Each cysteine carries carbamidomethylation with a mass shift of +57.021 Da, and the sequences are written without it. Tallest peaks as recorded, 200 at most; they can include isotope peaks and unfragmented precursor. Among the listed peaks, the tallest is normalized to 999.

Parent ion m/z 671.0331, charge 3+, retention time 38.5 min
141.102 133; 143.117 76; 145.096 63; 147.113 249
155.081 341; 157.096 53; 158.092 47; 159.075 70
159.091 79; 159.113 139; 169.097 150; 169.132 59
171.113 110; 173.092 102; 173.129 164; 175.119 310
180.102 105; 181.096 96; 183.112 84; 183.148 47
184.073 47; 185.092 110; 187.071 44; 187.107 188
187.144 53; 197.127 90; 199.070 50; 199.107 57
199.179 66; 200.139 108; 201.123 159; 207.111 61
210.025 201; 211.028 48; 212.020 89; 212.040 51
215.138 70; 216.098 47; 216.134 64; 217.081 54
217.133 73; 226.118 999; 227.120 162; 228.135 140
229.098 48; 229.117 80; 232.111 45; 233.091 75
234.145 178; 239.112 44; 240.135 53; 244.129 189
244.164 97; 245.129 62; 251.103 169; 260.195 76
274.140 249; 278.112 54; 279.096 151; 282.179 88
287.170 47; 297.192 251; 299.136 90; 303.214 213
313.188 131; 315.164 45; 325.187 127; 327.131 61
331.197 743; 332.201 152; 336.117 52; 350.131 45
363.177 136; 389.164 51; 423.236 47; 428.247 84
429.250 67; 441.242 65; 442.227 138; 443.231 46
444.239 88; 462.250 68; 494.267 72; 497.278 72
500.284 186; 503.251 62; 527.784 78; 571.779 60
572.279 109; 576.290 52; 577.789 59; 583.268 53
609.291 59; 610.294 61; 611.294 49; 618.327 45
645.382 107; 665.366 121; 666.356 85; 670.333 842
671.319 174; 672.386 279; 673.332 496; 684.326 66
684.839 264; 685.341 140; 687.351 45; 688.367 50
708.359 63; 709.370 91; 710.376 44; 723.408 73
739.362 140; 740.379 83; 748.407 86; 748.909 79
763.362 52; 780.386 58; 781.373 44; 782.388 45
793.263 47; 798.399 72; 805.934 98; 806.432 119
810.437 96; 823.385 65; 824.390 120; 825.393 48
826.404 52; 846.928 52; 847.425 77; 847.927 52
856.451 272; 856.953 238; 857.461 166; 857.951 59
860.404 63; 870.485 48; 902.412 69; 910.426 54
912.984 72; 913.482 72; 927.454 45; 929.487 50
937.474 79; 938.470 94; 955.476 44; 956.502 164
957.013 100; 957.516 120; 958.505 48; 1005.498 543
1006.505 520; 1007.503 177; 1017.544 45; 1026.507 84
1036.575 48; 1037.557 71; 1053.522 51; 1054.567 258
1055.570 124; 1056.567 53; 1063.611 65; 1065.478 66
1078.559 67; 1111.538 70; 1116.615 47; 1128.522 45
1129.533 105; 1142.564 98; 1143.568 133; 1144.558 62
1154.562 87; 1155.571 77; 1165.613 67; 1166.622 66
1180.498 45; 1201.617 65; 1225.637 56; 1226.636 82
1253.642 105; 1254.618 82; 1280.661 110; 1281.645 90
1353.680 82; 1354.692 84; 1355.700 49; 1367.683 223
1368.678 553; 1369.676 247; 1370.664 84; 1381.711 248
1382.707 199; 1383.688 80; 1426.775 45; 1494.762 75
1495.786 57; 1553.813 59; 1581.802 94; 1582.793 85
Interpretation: VSITDESGRPVLAQVQPSK (0.90)
Mods: none
Precursor mass error: +1.4 ppm
Intensity explained: 17%
Measured neutral mass: 2010.077 Da
Order not shown by the fragments: E6-Q16
Marked peaks:
y1: 147.113
y3-H2O^2+: 157.096
a2: 159.113
b2-H2O: 169.097
b2: 187.107
y2-H2O: 216.134
y2: 234.145
b3-H2O: 282.179
y3-H2O: 313.188
y3: 331.197
y3 isotope: 332.201
y4-H2O: 441.242
y4-NH3: 442.227
y4-NH3 isotope: 443.231
precursor-NH3^3+: 665.366
y7-NH3: 740.379
y14^2+: 748.407
y14^2+ isotope: 748.909
y15^2+: 805.934
y15^2+ isotope: 806.432
y16^2+: 856.451
y16^2+ isotope: 856.953
y16^2+ 2nd isotope: 857.461
y17^2+: 912.984
y17^2+ isotope: 913.482
b9-H2O: 927.454
y18^2+: 956.502

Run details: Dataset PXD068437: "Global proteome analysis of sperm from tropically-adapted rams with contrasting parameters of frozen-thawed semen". The sample analysed here came from Ovis aries. Experimental condition: strain: hair sheep. The digest was prepared with trypsin. Run on Q Exactive Plus.